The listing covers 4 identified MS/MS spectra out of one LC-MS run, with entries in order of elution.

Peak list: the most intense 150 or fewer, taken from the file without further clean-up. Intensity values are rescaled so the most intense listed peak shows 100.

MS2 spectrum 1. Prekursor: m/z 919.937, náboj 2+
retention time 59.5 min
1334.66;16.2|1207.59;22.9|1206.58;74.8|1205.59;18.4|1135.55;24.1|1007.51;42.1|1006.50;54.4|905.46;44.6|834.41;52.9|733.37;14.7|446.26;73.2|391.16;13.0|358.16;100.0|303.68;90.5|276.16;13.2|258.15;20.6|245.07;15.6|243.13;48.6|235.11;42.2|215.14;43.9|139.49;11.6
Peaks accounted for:
y(2) 276.16
y(4) 446.26
y(7) 733.37
y(8) 834.41
y(9) 905.46
y(10) 1006.50
y(11) 1135.55
y(12) 1206.58
y(13) 1334.66
b(2) 243.13
b(3) 358.16
y(2)-H2O 258.15
a(2) 215.14
int(ED) 245.07
int(DFQ) 391.16
y(10) 13C 1007.51
y(12) 13C 1207.59
Candidates, best first: {"LEDFQAQ[+0.9840]TATTADGIEK": 0.98}
Formula: C78H123N19O32; Backbone bonds with an ion: 11 of 16

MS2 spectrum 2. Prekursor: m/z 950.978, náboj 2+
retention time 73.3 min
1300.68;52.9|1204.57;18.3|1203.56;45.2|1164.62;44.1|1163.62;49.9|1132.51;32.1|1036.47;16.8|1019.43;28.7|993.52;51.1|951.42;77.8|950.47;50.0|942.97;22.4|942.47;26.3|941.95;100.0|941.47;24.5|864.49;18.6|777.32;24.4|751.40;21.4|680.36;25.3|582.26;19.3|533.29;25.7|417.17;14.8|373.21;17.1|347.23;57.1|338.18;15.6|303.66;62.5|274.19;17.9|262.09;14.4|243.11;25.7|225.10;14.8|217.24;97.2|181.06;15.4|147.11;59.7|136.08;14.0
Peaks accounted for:
y(1) 147.11
y(3) 347.23
y(5) 533.29
y(6) 680.36
y(7) 751.40
y(8) 864.49
y(9) 993.52
y(11) 1163.62
y(12) 1300.68
b(2) 243.11
b(9) 1036.47
b(2)-H2O 225.10
b(3)-H2O 338.18
b(5)-H2O 582.26
b(7)-NH3 777.32
b(9)-NH3 1019.43
b(10)-NH3 1132.51
b(11)-NH3 1203.56
parent-H2O^2 941.47
parent-NH3^2 941.95
y(11) 13C 1164.62
b(11)-NH3 13C 1204.57
Candidates, best first: {"QNLEDHGIELAFGETVK at M+1": 0.99}
Formula: C83H130N22O29; Backbone bonds with an ion: 10 of 16

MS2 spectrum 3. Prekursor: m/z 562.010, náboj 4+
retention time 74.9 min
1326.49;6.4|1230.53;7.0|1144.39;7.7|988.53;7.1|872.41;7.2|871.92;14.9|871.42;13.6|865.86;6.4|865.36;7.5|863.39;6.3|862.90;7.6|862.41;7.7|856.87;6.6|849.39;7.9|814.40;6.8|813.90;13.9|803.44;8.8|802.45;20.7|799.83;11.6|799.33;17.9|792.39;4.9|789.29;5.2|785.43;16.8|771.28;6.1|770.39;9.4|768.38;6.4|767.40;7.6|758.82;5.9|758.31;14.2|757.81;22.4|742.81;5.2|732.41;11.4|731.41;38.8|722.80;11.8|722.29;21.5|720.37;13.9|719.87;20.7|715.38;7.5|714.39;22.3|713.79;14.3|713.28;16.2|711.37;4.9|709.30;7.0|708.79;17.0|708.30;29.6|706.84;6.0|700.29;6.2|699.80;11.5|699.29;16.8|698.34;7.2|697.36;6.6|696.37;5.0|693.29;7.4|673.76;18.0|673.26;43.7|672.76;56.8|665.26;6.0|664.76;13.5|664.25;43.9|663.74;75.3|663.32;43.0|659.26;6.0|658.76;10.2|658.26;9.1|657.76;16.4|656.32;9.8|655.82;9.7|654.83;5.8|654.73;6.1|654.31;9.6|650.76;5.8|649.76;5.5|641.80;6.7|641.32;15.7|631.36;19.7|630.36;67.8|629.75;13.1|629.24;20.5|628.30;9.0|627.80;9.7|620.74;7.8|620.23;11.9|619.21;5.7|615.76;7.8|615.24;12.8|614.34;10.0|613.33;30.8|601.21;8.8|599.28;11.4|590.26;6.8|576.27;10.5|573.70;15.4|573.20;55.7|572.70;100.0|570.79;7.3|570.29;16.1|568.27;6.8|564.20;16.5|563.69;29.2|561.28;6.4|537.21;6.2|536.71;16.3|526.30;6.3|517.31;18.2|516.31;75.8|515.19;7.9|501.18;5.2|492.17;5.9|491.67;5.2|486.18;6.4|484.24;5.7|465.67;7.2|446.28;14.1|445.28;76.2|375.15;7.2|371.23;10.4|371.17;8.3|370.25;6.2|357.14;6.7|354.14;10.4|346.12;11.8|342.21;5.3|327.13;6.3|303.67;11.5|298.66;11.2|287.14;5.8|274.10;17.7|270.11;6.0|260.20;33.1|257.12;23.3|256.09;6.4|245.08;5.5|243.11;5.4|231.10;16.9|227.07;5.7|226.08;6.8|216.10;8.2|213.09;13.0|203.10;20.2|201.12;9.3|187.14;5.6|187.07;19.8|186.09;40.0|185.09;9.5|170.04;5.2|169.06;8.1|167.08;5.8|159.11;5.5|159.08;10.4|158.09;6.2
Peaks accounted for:
y(2) 260.20
y(4) 445.28
y(5) 516.31
y(6) 630.36
y(7) 731.41
y(8) 802.45
y(10) 988.53
y(12)^2 627.80
y(13)^2 663.32
y(14)^2 719.87
y(15)^2 770.39
y(16)^2 813.90
y(17)^2 871.42
b(3) 274.10
b(4) 375.15
b(6) 619.21
b(11) 1144.39
y(3)-H2O 370.25
y(3)-NH3 371.23
y(6)-NH3 613.33
y(13)-H2O^2 654.31
y(17)-H2O^2 862.41
y(17)-NH3^2 862.90
b(3)-H2O 256.09
b(4)-H2O 357.14
b(5)-H2O 486.18
b(6)-H2O 601.21
b(8)-H2O 789.29
b(13)-H2O 1326.49
int(NAG) 243.11
int(AGQ) 257.12
int(ATN) 287.14
int(TED) 346.12
int(NAGQ) 371.17
y(4) 13C 446.28
y(5) 13C 517.31
y(6)-NH3 13C 614.34
y(12)^2 13C 628.30
y(6) 13C 631.36
y(14)^2 13C 720.37
y(7) 13C 732.41
y(16)^2 13C 814.40
y(17)^2 13C 871.92
y(17)^2 13C2 872.41
Candidates, best first: {"SGETEDSTIADISVATNAGQIK plus a calcium ion in place of two protons (+37.947 Da), site not determined": 0.90}

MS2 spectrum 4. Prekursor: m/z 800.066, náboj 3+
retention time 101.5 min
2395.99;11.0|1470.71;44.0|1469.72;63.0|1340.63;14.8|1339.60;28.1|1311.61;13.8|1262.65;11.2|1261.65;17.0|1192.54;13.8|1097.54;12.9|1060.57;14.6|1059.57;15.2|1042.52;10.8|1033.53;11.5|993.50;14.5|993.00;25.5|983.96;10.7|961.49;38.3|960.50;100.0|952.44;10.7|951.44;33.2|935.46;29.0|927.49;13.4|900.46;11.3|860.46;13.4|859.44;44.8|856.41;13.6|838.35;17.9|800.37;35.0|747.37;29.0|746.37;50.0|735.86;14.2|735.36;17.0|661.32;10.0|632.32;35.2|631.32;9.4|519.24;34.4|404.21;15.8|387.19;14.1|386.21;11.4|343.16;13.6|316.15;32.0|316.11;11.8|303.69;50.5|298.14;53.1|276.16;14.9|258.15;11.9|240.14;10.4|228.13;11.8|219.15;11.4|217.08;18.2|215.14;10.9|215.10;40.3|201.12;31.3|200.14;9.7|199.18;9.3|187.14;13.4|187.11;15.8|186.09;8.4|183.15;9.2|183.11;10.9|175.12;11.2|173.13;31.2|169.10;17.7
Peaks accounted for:
y(2) 276.16
y(3) 404.21
y(4) 519.24
y(5) 632.32
y(6) 746.37
y(7) 859.44
y(8) 960.50
y(9) 1059.57
y(15)^2 856.41
y(17)^2 935.46
b(2) 215.10
b(3) 316.15
b(8) 838.35
b(9) 951.44
b(12) 1192.54
b(13) 1339.60
y(2)-H2O 258.15
y(3)-H2O 386.21
y(3)-NH3 387.19
y(18)-NH3^2 983.96
b(3)-H2O 298.14
a(2) 187.11
a(13) 1311.61
int(TV-CO) 173.13
int(TV-H2O) 183.11
int(TI-CO) 187.14
int(IN-CO) 200.14
int(TV) 201.12
int(TI) 215.14
int(DT) 217.08
int(IN) 228.13
int(NLD) 343.16
y(6) 13C 747.37
b(9) 13C 952.44
y(9) 13C 1060.57
Candidates, best first: {"VDTVNASELPGSFVTINLDQEK and a sodium ion in place of a proton (+21.982 Da), position not fixed by the fragments": 0.90}

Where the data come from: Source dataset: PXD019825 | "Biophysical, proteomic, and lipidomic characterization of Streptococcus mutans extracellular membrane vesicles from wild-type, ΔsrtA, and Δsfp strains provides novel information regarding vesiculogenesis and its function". Species: Streptococcus mutans serotype C. Experimental condition: material: cytoplasmic membrane; medium: Terleckyj defined medium; genotype: wild type. Protease used: trypsin. The mass spectrometer was Q Exactive HF.